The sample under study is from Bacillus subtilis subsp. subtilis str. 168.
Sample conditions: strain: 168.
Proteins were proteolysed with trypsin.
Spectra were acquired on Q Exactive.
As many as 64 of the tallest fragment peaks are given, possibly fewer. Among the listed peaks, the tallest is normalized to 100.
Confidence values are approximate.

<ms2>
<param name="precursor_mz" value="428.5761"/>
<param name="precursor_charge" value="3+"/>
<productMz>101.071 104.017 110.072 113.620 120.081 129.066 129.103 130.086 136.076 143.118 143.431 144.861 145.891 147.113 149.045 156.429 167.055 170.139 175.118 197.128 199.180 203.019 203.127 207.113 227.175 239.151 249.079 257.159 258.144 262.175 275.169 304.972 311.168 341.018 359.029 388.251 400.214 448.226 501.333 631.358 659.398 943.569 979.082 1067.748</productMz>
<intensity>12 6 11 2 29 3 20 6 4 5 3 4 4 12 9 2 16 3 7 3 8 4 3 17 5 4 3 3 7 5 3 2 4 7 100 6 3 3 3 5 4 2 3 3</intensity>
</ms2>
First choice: M[+15.9949]NIHISALIQK (0.90)
PTMs: oxidation on M1 | Formula: C56H98N16O16S | Precursor mass error: -0.2 ppm | Cleavages seen: 5 of 10 | Protein's organism: Bacillus subtilis | Observed mass: 1282.706 Da
Annotation: 147.11 y1, 275.17 y2, 388.25 y3, 501.33 y4, 659.40 y6, 130.09 y1-NH3, 257.16 y2-H2O, 258.14 y2-NH3, 311.17 b3-CH4SO, 448.23 b4-CH4SO, 101.07 Imm-Q, 110.07 Imm-H